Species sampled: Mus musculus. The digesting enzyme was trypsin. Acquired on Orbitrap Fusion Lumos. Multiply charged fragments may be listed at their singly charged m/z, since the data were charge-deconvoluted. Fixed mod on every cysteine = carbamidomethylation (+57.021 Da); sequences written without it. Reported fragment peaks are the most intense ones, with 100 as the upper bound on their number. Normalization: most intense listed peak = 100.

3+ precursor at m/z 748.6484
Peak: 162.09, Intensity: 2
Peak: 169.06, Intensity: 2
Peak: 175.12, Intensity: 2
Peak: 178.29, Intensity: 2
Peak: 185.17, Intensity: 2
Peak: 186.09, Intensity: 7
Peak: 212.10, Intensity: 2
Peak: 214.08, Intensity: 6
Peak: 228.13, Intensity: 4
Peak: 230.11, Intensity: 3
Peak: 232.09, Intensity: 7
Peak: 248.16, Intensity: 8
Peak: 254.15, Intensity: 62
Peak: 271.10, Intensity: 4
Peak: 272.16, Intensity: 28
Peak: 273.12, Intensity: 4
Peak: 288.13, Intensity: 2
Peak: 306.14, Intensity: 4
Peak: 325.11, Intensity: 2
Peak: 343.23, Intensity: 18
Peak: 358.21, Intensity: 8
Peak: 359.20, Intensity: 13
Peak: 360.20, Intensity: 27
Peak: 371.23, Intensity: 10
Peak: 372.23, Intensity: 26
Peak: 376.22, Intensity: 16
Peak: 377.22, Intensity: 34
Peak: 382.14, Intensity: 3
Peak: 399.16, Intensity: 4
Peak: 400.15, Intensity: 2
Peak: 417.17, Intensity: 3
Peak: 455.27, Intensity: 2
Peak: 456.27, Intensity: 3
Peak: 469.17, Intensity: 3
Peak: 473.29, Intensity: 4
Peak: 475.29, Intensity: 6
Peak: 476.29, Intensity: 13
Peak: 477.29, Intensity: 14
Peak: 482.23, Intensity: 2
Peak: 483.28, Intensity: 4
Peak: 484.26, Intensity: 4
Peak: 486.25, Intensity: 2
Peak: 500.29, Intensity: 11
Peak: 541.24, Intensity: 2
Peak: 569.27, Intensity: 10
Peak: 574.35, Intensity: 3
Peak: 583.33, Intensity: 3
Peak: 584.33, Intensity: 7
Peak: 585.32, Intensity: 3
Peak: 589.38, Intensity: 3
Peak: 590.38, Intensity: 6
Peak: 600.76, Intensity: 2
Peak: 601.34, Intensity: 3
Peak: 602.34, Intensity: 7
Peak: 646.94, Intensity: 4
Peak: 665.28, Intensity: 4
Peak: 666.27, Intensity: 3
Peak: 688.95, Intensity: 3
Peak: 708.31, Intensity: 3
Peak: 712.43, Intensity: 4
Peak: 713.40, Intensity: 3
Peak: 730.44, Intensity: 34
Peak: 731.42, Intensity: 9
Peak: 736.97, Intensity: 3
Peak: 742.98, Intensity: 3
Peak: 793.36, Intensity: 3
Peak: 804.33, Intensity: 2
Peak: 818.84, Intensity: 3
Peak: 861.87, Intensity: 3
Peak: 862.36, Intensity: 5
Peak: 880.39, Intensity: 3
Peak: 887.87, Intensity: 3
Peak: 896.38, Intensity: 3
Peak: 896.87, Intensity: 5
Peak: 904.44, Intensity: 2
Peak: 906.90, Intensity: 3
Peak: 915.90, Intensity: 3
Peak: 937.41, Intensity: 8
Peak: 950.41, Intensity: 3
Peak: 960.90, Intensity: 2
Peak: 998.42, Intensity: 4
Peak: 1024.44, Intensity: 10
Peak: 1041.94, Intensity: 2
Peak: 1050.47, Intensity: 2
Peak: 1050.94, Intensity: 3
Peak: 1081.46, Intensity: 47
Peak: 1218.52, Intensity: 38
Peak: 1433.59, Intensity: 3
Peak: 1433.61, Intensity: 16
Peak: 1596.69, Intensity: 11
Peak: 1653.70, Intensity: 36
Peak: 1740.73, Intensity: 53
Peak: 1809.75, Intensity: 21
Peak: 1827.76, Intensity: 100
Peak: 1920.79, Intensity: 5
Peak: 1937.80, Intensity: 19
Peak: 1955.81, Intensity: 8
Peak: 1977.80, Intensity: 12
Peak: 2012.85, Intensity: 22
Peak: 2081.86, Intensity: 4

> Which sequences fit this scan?
SGSGQSSGYSQHGSGSSHSSGYR (99%)

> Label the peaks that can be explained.
m/z 175.12: y1
m/z 482.23: y4
m/z 569.27: y5
m/z 793.36: y7
m/z 880.39: y8
m/z 937.41: y9
m/z 1024.44: y10
m/z 1081.46: y11
m/z 541.24: y11 2+
m/z 1218.52: y12
m/z 1433.61: y14
m/z 1596.69: y15
m/z 1653.70: y16
m/z 1740.73: y17
m/z 1827.76: y18
m/z 1955.81: y19
m/z 2012.85: y20
m/z 232.09: b3
m/z 417.17: b5
m/z 600.76: y12-H2O 2+
m/z 665.28: y13-NH3 2+
m/z 708.31: y14-H2O 2+
m/z 818.84: y16-NH3 2+
m/z 861.87: y17-H2O 2+
m/z 862.36: y17-NH3 2+
m/z 1809.75: y18-H2O
m/z 1937.80: y19-H2O
m/z 2081.86: y21-H2O
m/z 1041.94: y21-NH3 2+
m/z 214.08: b3-H2O
m/z 271.10: b4-H2O
m/z 399.16: b5-H2O
m/z 400.15: b5-NH3
m/z 742.98: p-NH3 3+
m/z 186.09: GQ internal
m/z 273.12: SGQ internal

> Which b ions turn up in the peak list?
b3 and b5.

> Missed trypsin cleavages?
No, none.

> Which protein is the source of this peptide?
Hornerin (HRNR, Q86YZ3, Homo sapiens), residues 705 to 727.